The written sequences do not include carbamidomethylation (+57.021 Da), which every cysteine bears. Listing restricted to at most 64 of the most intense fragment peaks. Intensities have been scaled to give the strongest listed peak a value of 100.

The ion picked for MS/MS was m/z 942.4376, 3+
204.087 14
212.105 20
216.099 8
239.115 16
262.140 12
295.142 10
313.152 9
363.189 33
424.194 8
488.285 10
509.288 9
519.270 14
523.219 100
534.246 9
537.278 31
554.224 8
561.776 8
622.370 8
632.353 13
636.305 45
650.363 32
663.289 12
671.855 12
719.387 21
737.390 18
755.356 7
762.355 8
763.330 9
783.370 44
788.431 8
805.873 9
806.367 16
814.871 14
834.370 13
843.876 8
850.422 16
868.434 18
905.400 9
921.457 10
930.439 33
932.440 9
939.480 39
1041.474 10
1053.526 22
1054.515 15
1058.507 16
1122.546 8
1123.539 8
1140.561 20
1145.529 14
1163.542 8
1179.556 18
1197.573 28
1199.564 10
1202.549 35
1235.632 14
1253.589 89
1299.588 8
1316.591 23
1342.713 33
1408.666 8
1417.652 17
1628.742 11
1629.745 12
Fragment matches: 262.140 (y2) | 363.189 (y3) | 523.219 (y4) | 636.305 (y5) | 783.370 (y6) | 930.439 (y7) | 1058.507 (y8) | 1145.529 (y9) | 1202.549 (y10) | 1316.591 (y11) | 1417.652 (y12) | 1628.742 (y14) | 814.871 (y14 2+) | 239.115 (b2) | 424.194 (b5) | 537.278 (b6) | 650.363 (b7) | 737.390 (b8) | 868.434 (b9) | 939.480 (b10) | 1053.526 (b11) | 1140.561 (b12) | 1197.573 (b13) | 1408.666 (b15) | 755.356 (b16 2+) | 1041.474 (y8-NH3) | 805.873 (y14-H2O 2+) | 806.367 (y14-NH3 2+) | 834.370 (y15-H2O 2+) | 519.270 (b6-H2O) | 632.353 (b7-H2O) | 719.387 (b8-H2O) | 850.422 (b9-H2O) | 921.457 (b10-H2O) | 1122.546 (b12-H2O) | 561.776 (b12-H2O 2+) | 1179.556 (b13-H2O) | 622.370 (a7) | 212.105 (int PN) | 216.099 (int NT) | 295.142 (int FF) | 313.152 (int PNT) | 1629.745 (y14 13C)
Rank 1: HTGAGILSMANSGPNTNGSQFFICTDK (almost certain)
Modifications: only the fixed ones | Formula: C119H185N35O41S2 | Theoretical neutral mass: 2824.2909 Da | Mass error: +0.0 ppm | Protein match: Peptidyl-prolyl cis-trans isomerase CYP18-4 (CYP18-4, Q42406) | Position in protein: 99-125 | Neutral mass: 2824.291 Da | Residues whose order the peaks leave open: H1-T2, G3-G5, P14-N15, D26-K27

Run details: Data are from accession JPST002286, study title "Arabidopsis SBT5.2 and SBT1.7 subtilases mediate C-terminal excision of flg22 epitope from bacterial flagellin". Apoplastic fluid or o-chlorophenol-extracted culture medium proteins (or gel pieces) reduced with TCEP, alkylated, Lys-C/trypsin digested, C18 desalted; flagellin digests extracted without trypsin. Nano-LC C18, Q Exactive DDA, HCD top10. Experimental condition: organism: Arabidopsis thaliana; strain: Columbia; material: submerged culture medium; genotype: wild type; medium: B5 liquid medium with 1% sucrose; extract: Lys-C/trypsin digest. Proteolytic enzyme: trypsin. The mass spectrometer used was Q Exactive, with HCD as the fragmentation method.